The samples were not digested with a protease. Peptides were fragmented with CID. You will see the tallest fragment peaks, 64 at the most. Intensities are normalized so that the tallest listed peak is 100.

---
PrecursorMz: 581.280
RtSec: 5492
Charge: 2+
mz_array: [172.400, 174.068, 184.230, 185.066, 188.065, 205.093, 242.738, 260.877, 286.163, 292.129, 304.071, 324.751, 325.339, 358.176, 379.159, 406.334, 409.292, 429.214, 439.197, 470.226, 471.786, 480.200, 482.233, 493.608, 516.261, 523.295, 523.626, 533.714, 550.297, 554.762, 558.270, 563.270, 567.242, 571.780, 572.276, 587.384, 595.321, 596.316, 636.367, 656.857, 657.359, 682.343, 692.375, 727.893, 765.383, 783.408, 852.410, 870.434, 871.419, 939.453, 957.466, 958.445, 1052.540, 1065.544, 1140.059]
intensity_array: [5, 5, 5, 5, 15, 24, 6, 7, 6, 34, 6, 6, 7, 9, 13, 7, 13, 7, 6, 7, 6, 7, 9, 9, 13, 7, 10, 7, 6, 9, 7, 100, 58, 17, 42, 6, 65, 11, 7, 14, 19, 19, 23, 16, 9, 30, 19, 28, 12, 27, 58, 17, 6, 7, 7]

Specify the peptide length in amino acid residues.
11 amino acid residues.

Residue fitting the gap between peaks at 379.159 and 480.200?
The gap amounts to 101.041; the matching residue is threonine (T) at residue mass 101.048.

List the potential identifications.
GSSHLISTSSW
Match probability: 99%
Not ruled out: none in contention

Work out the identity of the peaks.
292.129: y(2), 379.159: y(3), 470.226: b(10)-H2O 2+, 480.200: y(4), 482.233: b(5), 567.242: y(5), 572.276: parent-H2O 2+, 595.321: b(6), 682.343: b(7), 765.383: b(8)-H2O, 783.408: b(8), 852.410: b(9)-H2O, 870.434: b(9), 939.453: b(10)-H2O, 957.466: b(10)

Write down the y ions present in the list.
y2, y3, y4 and y5.

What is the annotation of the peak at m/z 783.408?
m/z 783.408 = b(8); the first 8 residues (GSSHLIST), charge 1+.

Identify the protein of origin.
Centrosome-associated protein 350 (CEP350, Q5VT06), residues 416 to 426.